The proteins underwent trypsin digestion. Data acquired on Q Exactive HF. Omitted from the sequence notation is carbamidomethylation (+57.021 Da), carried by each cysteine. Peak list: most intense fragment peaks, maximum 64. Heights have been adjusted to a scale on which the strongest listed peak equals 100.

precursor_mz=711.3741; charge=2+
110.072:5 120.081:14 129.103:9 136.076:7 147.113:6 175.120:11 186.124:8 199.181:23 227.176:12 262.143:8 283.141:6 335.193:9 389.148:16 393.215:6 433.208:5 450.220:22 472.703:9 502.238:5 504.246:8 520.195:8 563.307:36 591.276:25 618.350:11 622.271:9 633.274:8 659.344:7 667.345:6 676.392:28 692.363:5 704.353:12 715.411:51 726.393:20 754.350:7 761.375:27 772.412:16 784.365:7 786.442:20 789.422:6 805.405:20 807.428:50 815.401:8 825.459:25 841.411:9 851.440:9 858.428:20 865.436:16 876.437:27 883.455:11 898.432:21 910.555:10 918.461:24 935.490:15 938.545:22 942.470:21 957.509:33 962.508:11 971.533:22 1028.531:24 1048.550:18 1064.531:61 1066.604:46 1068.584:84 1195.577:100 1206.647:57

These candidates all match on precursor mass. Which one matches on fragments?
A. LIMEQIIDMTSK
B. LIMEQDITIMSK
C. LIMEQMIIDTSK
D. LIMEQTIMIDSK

Option C. Ion types: b and y; matched: 7 for A, 6 for B, 10 for C and 6 for D.

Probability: 0.99
Ion assignments: 147.113 y(1) | 335.193 y(3) | 450.220 y(4) | 563.307 y(5) | 676.392 y(6) | 807.428 y(7) | 935.490 y(8) | 1064.531 y(9) | 1195.577 y(10) | 227.176 b(2) | 129.103 y(1)-H2O | 789.422 y(7)-H2O | 918.461 y(8)-NH3 | 199.181 a(2) | 389.148 int. MEQ | 502.238 int. IMEQ | 520.195 int. MEQM